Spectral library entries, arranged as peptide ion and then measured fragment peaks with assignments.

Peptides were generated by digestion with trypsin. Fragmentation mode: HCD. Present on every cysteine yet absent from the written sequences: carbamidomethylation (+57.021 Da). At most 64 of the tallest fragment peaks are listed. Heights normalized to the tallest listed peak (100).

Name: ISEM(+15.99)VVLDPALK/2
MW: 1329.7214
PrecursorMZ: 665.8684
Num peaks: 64
147.112 9 y1
169.097 11 internal PA
173.128 8 a2
183.113 8 b2-H2O
189.087 2
195.076 3
196.060 2
201.123 8 b2
207.112 2
213.086 3 internal DP
219.116 8 internal M(+15.99)V-CO
231.112 3
247.111 7 internal M(+15.99)V
252.107 2
259.074 10 internal EM(+15.99)-H2O
260.196 16 y2
277.085 13 internal EM(+15.99)
282.182 9 internal PAL
284.125 2 internal DPA
312.155 12 b3-H2O
330.166 6 b3
331.233 2 y3
346.107 6 internal SEM(+15.99)-H2O
346.180 5 internal M(+15.99)VV
358.145 8
359.030 9
364.117 15 internal SEM(+15.99)
374.103 3
375.167 2
397.208 3 internal LDPA
401.204 3
428.286 100 y4
429.232 3
456.756 2
459.195 3 b4-H2O
463.184 10 internal SEM(+15.99)V
470.743 3
477.203 9 b4
506.773 3
510.292 6
538.288 6
543.311 17 y5
547.768 10
548.268 10
562.253 3
576.274 3 b5
606.331 2
609.362 3
611.340 6 b6-CH4SO
643.356 3
656.399 34 y6
716.364 2
755.465 50 y7
803.402 7
839.451 2 b8-CH4SO
854.533 29 y8
937.575 8 y9-CH4SO
1001.569 8 y9
1066.615 6 y10-CH4SO
1094.526 14
1130.613 2 y10
1153.655 3
1165.559 2
1217.646 6 y11
Conf.: 99%